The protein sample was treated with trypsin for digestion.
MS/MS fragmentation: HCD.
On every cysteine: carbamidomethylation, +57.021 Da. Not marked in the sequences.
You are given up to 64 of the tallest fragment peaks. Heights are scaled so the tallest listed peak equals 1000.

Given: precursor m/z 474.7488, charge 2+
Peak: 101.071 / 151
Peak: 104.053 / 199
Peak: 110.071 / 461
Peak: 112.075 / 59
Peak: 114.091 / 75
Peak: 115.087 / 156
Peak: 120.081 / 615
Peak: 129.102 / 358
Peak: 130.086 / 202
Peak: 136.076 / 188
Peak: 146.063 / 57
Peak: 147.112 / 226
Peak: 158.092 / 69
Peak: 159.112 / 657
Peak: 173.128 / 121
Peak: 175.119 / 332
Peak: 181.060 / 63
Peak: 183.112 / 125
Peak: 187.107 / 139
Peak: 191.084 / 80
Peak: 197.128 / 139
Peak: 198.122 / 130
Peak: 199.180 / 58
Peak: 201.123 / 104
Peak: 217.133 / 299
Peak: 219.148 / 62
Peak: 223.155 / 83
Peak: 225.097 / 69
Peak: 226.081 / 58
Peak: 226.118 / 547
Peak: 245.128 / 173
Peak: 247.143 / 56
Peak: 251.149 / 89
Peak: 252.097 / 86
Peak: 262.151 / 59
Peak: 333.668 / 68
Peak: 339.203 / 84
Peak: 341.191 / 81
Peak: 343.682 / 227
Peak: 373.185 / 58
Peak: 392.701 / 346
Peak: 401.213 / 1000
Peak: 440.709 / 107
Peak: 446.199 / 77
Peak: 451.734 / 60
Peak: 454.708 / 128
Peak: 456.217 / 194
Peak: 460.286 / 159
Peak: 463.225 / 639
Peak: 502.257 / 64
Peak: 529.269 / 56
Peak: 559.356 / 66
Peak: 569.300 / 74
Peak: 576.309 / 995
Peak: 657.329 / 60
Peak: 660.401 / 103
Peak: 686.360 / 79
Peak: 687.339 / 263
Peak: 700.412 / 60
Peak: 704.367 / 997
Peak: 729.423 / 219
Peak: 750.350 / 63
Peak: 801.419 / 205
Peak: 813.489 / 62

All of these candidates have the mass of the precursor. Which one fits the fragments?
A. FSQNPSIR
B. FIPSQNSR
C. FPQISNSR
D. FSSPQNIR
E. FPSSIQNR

C, FPQISNSR.

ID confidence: very high, 99%
Annotated peaks: y1 = 175.12, y2 = 262.15, y4 = 463.23, y5 = 576.31, y6 = 704.37, y7 = 801.42, y7^2 = 401.21, b2 = 245.13, b3 = 373.19, b6 = 687.34, y1-NH3 = 158.09, y4-NH3 = 446.20, y6-H2O = 686.36, y6-H2O^2 = 343.68, y7-NH3^2 = 392.70, a2 = 217.13, internal-IS-CO = 173.13, internal-IS-H2O = 183.11, internal-PQ-CO = 198.12, internal-IS = 201.12, internal-PQ = 226.12, internal-PQI = 339.20, imm(Q) = 101.07, imm(F) = 120.08